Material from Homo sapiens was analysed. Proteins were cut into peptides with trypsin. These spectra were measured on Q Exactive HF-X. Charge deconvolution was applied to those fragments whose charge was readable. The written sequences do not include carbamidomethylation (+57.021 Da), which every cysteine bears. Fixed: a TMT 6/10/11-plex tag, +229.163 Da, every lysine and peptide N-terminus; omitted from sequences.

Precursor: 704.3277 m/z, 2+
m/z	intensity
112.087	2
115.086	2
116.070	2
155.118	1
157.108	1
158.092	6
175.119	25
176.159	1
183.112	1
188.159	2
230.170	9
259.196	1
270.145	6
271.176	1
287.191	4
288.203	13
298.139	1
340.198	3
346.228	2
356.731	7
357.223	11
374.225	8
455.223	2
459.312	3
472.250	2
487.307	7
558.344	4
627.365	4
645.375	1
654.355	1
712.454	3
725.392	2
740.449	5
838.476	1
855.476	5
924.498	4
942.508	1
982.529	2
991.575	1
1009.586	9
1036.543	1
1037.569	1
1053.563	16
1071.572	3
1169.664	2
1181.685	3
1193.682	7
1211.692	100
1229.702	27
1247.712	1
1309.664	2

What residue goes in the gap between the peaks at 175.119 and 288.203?
That is a gap of 113.084, so it matches leucine or isoleucine (L/I) (residue mass 113.084).

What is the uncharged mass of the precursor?
1406.641 Da, obtained as 2 × (m/z − 1.00728).

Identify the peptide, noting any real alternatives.
GSLAS(+79.97)LDS(+79.97)LR
Probability: 0.99

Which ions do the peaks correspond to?
112.087 imm(R-NH3)
157.108 y1-H2O
158.092 y1-NH3
175.119 y1
230.170 cleaved tag
259.196 a1
271.176 y2-NH3
287.191 b1
288.203 y2
346.228 a2
357.223 y3-H3PO4
374.225 b2
459.312 a3
472.250 y4-H3PO4
487.307 b3
558.344 b4
627.365 b5-H3PO4
740.449 b6-H3PO4
855.476 b7-H3PO4

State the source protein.
Catenin delta-1 (CTNND1, O60716), residues 345 to 354.

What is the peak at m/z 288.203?
The peak at m/z 288.203 comes from y2, that is, the last 2 residues (LR), charge 1+.